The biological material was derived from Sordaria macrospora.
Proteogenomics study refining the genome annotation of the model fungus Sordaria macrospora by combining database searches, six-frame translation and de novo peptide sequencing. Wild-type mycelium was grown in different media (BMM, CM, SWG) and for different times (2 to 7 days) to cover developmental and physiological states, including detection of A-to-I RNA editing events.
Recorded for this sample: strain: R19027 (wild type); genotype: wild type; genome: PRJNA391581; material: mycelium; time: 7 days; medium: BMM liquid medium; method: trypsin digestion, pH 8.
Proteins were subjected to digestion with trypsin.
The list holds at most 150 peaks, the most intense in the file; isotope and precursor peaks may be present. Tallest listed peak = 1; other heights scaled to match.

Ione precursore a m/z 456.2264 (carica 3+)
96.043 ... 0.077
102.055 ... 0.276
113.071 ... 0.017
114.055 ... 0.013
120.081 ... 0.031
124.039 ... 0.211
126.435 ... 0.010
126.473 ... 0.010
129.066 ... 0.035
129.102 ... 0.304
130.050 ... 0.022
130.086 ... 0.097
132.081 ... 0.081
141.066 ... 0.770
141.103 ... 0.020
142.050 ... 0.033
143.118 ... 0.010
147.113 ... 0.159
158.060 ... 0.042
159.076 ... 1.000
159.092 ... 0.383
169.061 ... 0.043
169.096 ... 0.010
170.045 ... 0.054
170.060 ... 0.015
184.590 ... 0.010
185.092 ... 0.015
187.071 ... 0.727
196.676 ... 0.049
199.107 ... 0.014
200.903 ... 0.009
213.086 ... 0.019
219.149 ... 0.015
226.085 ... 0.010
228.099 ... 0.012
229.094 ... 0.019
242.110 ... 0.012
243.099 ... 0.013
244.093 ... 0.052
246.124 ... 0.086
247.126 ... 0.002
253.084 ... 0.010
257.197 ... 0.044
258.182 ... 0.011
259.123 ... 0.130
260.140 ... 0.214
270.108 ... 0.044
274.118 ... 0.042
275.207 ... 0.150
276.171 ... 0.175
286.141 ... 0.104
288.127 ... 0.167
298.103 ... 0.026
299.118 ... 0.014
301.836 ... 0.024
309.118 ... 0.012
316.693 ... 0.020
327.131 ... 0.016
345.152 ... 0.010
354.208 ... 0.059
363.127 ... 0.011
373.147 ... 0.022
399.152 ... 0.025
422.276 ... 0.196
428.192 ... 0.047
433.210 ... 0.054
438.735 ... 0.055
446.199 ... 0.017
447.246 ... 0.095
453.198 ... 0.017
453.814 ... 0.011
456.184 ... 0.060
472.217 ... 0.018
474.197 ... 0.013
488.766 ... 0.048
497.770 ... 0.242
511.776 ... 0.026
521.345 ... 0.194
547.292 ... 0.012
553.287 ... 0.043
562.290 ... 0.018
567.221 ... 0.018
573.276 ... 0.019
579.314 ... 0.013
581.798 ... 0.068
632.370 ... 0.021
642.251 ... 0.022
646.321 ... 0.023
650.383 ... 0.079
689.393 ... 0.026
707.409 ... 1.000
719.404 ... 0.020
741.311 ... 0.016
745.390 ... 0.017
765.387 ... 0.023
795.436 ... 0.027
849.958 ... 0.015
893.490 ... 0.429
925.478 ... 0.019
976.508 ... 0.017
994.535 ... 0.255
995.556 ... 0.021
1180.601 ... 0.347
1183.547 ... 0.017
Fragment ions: 159.076 = a2, 707.409 = y6, 187.071 = b2, 893.490 = y7, 159.092 = immonium W, 1180.601 = y10, 129.102 = y1-18, 102.055 = immonium E, 994.535 = y8, 497.770 = y8^2, 422.276 = y3, 521.345 = y4, 276.171 = int FK, 147.113 = y1, 275.207 = y2, 286.141 = int GEV, 130.086 = y1-17, 447.246 = y7^2, 650.383 = y5, 581.798 = y10-18^2, 354.208 = y6^2, 438.735 = y7-17^2, 433.210 = int GEVF, 244.093 = b3, 488.766 = y8-18^2, 257.197 = y2-18, 169.061 = b2-18, 553.287 = y9-18^2, 120.081 = immonium F, 689.393 = y6-18, 646.321 = y11-18^2, 642.251 = b6-18, 632.370 = y5-18, 316.693 = y5-18^2, 472.217 = int WGEV, 562.290 = y9^2, 474.197 = int GETW, 258.182 = y2-17, 226.085 = b3-18
Shortlist:
  GEGETWGEVFKK (99%)
Modifications: none | Mass error: +0.7 ppm | Explained intensity: 70% | Backbone bonds with an ion: 10 of 11 | Protein match: DUF952 domain protein (SMACR_06556, A0A8S9A011) | Residues: 111-122 | Species: Sordaria macrospora